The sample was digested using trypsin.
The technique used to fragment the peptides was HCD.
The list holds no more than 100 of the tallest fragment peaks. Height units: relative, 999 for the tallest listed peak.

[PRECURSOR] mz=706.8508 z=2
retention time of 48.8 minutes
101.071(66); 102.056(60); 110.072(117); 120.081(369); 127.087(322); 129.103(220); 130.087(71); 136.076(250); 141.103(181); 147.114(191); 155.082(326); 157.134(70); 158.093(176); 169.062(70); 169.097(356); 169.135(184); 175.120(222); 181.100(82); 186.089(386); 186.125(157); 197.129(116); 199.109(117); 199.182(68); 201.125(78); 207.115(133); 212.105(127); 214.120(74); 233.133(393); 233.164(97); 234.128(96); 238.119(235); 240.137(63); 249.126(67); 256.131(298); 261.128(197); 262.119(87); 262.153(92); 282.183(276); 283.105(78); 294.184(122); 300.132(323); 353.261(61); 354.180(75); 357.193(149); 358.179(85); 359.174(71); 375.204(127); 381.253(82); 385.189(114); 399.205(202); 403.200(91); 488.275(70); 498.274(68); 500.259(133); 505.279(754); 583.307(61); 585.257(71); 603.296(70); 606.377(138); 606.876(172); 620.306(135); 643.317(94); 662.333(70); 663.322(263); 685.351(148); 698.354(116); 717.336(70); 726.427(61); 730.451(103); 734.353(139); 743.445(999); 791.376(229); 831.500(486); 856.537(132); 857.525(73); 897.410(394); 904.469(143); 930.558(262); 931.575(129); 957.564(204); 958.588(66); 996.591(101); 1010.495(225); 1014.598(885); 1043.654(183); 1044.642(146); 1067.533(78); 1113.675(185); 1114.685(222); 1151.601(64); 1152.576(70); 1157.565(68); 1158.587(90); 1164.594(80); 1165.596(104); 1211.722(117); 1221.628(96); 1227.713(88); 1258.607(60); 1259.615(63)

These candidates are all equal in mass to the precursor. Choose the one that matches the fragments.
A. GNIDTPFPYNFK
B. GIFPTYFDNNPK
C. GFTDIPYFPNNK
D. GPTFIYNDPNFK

D = GPTFIYNDPNFK. Matching b and y ions: 2 for A, 3 for B, 2 for C and 12 for D.

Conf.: 0.99
Peak assignments: y1 +K at 147.114, y2 +F at 294.184, y4 +PN at 505.279, y5 +D at 620.306, y6 +N at 734.353, y7 +Y at 897.410, y8 +I at 1010.495, y9 +F at 1157.565, y10 +T at 1258.607, b2 +GP at 155.082, b3 +T at 256.131, b4 +F at 403.200, y1-18 at 129.103, y1-17 at 130.087, b3-18 at 238.119, b4-18 at 385.189, b5-18 at 498.274, a2 at 127.087, a4 at 375.204, PNF internal at 359.174, imm(F) at 120.081, imm(Y) at 136.076, y10 13C at 1259.615
Probable second peptide in the scan: M[Oxidation]LSFEGDTGPYLQYTHSR [z=3] - y1 at 175.120, b2 at 261.128, y2 at 262.153, y4 at 500.259, y5 at 663.322, y7 at 904.469, y8 at 1067.533